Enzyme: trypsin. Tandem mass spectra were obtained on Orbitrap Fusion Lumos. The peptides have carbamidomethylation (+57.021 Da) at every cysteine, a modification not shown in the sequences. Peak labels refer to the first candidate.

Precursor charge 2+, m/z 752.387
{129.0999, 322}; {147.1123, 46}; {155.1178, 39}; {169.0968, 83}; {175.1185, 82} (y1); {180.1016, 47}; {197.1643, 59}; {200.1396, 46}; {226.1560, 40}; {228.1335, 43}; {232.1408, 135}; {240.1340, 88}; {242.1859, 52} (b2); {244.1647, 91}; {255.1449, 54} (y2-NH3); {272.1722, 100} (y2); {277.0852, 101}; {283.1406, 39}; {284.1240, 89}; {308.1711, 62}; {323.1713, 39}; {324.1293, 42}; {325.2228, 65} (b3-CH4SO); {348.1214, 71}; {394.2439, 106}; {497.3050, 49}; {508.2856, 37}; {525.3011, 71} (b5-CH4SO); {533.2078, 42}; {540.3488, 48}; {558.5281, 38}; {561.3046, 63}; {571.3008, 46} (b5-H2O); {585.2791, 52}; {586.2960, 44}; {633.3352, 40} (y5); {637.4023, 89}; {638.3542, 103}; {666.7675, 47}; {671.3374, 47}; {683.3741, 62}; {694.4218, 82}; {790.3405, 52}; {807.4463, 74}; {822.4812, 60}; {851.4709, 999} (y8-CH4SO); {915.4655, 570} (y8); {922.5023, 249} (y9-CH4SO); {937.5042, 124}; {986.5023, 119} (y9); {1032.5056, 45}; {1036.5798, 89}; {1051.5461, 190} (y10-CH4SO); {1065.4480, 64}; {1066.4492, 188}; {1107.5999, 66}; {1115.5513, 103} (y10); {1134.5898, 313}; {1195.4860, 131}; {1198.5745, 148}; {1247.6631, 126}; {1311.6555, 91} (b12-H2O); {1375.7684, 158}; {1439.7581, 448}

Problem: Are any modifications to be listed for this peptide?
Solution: Yes, the peptide carries oxidation on M3 and oxidation on M10.

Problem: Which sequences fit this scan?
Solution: KLM[+15.9949]EAPANIM[+15.9949]TPR
How sure: high

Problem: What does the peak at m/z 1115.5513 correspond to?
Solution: At m/z 1115.5513 the ion is y10, which denotes the last 10 residues (EAPANIMTPR), charge 1+.

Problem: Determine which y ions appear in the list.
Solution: y1, y2, y5, y8, y9 and y10.

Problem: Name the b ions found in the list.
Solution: b2.

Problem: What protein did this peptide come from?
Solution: Cytosol aminopeptidase (g.25466, A0A1B6F785, Cuerna arida), residues 228 to 240.